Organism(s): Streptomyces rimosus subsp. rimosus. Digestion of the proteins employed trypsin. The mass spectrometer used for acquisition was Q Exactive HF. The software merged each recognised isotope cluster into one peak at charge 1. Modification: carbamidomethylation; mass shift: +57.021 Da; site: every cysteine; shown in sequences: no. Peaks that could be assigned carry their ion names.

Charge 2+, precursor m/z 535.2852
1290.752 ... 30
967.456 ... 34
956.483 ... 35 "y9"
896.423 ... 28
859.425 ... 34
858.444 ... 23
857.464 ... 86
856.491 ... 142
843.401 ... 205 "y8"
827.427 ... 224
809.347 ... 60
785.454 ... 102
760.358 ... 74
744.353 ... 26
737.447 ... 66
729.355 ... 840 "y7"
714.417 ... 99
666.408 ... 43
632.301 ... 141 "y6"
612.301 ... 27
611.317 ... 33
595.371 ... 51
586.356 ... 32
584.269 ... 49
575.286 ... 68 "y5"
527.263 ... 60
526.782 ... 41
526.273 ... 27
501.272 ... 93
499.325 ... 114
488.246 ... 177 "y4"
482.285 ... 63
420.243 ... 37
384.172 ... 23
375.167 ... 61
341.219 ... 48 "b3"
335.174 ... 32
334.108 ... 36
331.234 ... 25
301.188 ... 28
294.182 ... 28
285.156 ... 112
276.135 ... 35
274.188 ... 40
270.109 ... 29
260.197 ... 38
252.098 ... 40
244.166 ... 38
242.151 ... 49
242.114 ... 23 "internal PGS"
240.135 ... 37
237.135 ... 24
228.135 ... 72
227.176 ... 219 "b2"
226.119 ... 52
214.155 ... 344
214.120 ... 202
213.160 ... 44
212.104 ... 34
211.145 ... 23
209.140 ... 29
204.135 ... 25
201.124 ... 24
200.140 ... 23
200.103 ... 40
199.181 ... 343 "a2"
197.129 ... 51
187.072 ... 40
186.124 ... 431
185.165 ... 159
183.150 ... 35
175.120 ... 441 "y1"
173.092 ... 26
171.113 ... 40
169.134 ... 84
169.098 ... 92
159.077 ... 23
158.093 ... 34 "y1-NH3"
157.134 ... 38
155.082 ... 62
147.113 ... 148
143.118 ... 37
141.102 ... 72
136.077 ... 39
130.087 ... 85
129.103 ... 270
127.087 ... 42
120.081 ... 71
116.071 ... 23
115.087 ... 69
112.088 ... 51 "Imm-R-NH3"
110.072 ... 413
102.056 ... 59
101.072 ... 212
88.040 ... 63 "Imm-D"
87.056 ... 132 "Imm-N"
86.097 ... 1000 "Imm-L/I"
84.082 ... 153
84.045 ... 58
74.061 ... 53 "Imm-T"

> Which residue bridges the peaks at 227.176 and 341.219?
The gap equals 114.043 and corresponds to asparagine (N), which has a residue mass of 114.043.

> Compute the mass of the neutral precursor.
M = (m/z − 1.00728) × 2 = 1068.556 Da.

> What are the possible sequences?
  LLNPGSPTDR (prob. 99%)

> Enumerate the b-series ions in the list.
b2 and b3.

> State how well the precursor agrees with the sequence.
Taking 535.2855 as the calculated m/z, the error equals -0.5 ppm.